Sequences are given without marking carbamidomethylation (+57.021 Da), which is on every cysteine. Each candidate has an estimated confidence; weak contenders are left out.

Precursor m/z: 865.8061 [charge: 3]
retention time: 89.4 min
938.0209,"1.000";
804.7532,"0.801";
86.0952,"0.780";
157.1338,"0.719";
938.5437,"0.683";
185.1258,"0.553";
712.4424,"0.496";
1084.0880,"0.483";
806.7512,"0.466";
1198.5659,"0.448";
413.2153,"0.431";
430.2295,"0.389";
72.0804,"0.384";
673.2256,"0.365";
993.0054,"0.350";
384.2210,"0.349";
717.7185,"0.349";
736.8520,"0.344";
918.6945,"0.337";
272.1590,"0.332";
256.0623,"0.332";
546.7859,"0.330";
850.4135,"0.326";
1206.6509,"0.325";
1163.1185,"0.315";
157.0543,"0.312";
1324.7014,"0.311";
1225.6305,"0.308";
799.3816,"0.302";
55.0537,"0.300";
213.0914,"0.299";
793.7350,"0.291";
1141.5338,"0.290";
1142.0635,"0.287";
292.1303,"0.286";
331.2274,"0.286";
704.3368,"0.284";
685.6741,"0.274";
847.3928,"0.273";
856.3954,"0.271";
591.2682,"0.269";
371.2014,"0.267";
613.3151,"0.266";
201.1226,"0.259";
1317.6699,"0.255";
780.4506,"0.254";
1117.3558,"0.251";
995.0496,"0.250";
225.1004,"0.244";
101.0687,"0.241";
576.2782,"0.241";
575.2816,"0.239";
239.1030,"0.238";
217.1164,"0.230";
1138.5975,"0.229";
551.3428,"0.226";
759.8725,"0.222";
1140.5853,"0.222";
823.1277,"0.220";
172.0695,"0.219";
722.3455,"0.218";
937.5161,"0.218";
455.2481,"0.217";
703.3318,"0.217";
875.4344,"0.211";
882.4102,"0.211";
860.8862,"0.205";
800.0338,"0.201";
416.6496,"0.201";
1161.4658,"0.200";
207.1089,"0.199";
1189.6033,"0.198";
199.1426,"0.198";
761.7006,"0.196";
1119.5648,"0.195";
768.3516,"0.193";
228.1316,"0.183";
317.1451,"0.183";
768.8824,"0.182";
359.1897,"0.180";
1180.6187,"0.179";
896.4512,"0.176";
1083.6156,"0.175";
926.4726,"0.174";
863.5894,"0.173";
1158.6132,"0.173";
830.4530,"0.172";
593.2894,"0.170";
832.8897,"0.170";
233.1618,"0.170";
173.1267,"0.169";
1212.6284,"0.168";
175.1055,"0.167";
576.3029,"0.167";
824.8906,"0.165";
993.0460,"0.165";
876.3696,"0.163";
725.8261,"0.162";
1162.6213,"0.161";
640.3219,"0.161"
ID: ALSSAYQPIGAVLVSPEISEVIHSK (confidence 0.90)
Formula: C117H191N29O37
Calculated mass: 2594.3956 Da
Mass error: +0.3 ppm
Explained intensity: 28%
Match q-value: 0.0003
From protein: Putative aminotransferase y4uB (L484_009329, W9RF04)
Residues: 295-319
Residues whose order the peaks leave open: A1-L2, P8-V12, P16-I22, H23-K25
Labelled peaks:
  938.0209 y18²⁺
  86.0952 immonium L/I
  157.1338 a2
  185.1258 b2
  430.2295 b5
  72.0804 immonium V
  272.1590 b3
  1163.1185 y22²⁺+i
  1324.7014 y12
  1225.6305 y11
  371.2014 y3
  613.3151 y11²⁺
  101.0687 immonium Q
  575.2816 b6-H2O
  217.1164 y2-NH3
  1138.5975 y10
  1140.5853 b12-H2O
  703.3318 b7-H2O
  228.1316 int GAV
  359.1897 b4
  1158.6132 b12
  593.2894 b6
  993.0460 y19-H2O²⁺
  1162.6213 y22²⁺

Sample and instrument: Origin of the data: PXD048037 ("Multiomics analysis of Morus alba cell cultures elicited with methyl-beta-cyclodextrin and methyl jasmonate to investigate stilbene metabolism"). Organism of origin: Morus alba. Sample conditions: material: suspension culture cells; extract: total protein, phenol extraction, tryptic digest; time: 48 h. Proteins were subjected to digestion with trypsin. These are CID spectra acquired on 6550 iFunnel Q-TOF LC/MS.